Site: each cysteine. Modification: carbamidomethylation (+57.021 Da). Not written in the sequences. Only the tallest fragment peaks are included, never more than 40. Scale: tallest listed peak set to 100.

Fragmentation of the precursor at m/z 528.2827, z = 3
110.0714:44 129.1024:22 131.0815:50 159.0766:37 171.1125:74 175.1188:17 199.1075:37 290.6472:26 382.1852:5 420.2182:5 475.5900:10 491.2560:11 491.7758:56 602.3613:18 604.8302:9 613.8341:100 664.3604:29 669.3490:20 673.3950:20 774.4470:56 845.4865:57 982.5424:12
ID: ASPTPFHATASLVQR (very high)
Chemical formula: C70H111N21O21
Cleavages seen: 9 of 14
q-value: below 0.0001
Organism: Pseudomonas putida
Peaks accounted for:
110.0714 44 imm H
129.1024 22 ?
131.0815 50 a2
159.0766 37 b2
171.1125 74 int(PT-CO)
175.1188 17 y1
199.1075 37 int(PT)
290.6472 26 ?
382.1852 5 int(PFH)
420.2182 5 ?
475.5900 10 y13+++
491.2560 11 ?
491.7758 56 y9++
602.3613 18 y5
604.8302 9 y11-H2O++
613.8341 100 y11++
664.3604 29 y12++
669.3490 20 ?
673.3950 20 y6
774.4470 56 y7
845.4865 57 y8
982.5424 12 y9

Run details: Species: Pseudomonas putida KT2440. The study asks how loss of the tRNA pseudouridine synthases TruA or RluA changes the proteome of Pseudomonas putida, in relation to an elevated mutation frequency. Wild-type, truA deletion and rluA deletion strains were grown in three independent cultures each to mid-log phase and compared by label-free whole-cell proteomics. Sample conditions: strain: PaW85 (KT2440 isogenic); material: whole cells; genotype: wild type; medium: M9 glucose + casamino acids; time: mid-log phase. The peptides come from proteins digested with trypsin. MS instrument: LTQ Orbitrap XL.